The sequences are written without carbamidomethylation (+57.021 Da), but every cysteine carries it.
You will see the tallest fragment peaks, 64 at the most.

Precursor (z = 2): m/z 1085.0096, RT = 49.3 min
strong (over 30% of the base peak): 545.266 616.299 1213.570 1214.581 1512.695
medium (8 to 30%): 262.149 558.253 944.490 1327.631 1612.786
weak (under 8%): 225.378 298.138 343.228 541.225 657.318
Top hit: DSLGANVGNNPGEQTVAPGESR
How sure: 0.90
Molecular formula: C87H141N29O36
Calculated monoisotopic mass: 2168.0094 Da
Mass error: -2.2 ppm
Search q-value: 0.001
Observed mass: 2168.005 Da
Order not shown by the fragments: D1-N6, G8-E13, Q14-V16, P18-E20, S21-R22
Assignments:
mz,ion
262.149,y2+
545.266,y5+
616.299,y6+
944.490,y9+
1512.695,y15+
558.253,b6+
657.318,b7+
298.138,b3-H2O+
541.225,b6-NH3+

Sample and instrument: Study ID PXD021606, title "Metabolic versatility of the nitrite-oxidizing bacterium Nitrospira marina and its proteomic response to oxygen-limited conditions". Organism of origin: Nitrospira marina Nb-295. Digested with trypsin. For these measurements the instrument was Q Exactive.